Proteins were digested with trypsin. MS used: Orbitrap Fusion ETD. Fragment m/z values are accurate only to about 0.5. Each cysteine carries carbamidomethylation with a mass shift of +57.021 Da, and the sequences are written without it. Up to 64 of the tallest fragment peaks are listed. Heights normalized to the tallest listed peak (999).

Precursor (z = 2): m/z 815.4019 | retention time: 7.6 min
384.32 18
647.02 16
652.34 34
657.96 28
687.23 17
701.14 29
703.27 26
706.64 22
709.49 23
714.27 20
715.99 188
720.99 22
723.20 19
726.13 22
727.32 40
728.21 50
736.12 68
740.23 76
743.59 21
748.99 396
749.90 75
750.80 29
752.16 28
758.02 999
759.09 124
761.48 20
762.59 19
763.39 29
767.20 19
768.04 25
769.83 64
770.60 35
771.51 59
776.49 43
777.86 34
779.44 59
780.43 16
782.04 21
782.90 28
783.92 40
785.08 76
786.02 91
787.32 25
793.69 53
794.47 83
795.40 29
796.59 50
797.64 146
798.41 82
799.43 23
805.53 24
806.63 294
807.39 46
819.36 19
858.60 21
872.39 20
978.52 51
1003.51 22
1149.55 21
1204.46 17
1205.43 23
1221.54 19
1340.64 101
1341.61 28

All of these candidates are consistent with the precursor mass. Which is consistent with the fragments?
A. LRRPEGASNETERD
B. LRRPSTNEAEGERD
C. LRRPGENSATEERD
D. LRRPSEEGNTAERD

Option A. Matched b and y ions stand at 9 for A, 5 for B, 6 for C and 5 for D.

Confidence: very strong
Annotation:
748.99: b13²⁺
806.63: precursor-H2O²⁺
1340.64: b12
978.52: y9
652.34: b5
1341.61: b12 13C
709.49: b6